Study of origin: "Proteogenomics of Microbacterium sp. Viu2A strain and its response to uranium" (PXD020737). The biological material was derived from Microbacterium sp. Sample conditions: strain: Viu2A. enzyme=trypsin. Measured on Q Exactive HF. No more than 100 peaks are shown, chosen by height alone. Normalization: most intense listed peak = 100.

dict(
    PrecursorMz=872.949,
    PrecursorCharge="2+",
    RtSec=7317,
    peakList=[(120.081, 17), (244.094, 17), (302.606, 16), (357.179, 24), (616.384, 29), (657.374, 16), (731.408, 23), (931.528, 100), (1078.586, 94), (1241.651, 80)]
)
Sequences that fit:
- LGADFYFTVDTIINR	high, 90%
Bonds covered: 6 of 14
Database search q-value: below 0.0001
Ions assigned:
616.384: y5
731.408: y6
931.528: y8
1078.586: y9
1241.651: y10
357.179: b4
244.094: internal-GAD
120.081: imm(F)